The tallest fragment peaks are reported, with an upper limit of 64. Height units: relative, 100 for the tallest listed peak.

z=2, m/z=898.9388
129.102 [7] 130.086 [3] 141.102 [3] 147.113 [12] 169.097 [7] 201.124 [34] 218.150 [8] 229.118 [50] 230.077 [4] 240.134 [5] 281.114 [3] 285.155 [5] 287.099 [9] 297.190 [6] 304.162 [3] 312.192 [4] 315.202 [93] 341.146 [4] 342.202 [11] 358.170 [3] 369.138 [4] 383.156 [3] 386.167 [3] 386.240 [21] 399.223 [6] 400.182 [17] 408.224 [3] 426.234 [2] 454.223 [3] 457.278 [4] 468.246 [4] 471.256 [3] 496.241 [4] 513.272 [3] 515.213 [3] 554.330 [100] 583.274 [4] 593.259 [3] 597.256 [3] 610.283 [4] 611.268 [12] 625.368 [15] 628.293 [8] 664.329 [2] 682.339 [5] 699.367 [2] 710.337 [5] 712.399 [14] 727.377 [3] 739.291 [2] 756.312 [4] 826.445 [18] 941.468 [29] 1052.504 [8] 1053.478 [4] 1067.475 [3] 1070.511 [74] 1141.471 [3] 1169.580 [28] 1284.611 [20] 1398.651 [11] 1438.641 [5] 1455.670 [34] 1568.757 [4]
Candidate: DLLGNDVEDNSAPAAPAK (very strong, 99%)
Cleavages seen: 16 of 17
Peaks accounted for:
129.102 [7](y1-18) 130.086 [3](y1-17) 141.102 [3](internal AP-28) 147.113 [12](y1) 169.097 [7](internal AP) 201.124 [34](a2) 218.150 [8](y2) 229.118 [50](b2) 230.077 [4](internal ND) 240.134 [5](internal APA) 281.114 [3](?) 285.155 [5](internal LGN) 287.099 [9](internal GND) 297.190 [6](y3-18) 304.162 [3](?) 312.192 [4](?) 315.202 [93](y3) 341.146 [4](?) 342.202 [11](b3) 358.170 [3](?) 369.138 [4](?) 383.156 [3](?) 386.167 [3](internal GNDV) 386.240 [21](y4) 399.223 [6](b4) 400.182 [17](internal LGND) 408.224 [3](internal PAAPA) 426.234 [2](?) 454.223 [3](?) 457.278 [4](y5) 468.246 [4](?) 471.256 [3](?) 496.241 [4](b5-17) 513.272 [3](b5) 515.213 [3](?) 554.330 [100](y6) 583.274 [4](?) 593.259 [3](?) 597.256 [3](?) 610.283 [4](b6-18) 611.268 [12](b6-17) 625.368 [15](y7) 628.293 [8](b6) 664.329 [2](?) 682.339 [5](?) 699.367 [2](?) 710.337 [5](b7-17) 712.399 [14](y8) 727.377 [3](?) 739.291 [2](?) 756.312 [4](?) 826.445 [18](y9) 941.468 [29](y10) 1052.504 [8](y11-18) 1053.478 [4](y11-17) 1067.475 [3](?) 1070.511 [74](y11) 1141.471 [3](?) 1169.580 [28](y12) 1284.611 [20](y13) 1398.651 [11](y14) 1438.641 [5](y15-17) 1455.670 [34](y15) 1568.757 [4](y16)

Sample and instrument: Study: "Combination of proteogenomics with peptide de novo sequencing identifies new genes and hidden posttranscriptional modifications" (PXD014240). The sample was prepared from Sordaria macrospora. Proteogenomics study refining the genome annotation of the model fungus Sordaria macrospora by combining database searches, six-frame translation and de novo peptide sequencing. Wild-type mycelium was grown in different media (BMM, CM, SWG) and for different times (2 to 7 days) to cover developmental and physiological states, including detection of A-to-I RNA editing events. Experimental condition: strain: R19027 (wild type); genotype: wild type; genome: PRJNA391581; material: mycelium; time: 7 days; medium: BMM liquid medium; method: trypsin digestion, pH 8. Digestion was done with trypsin.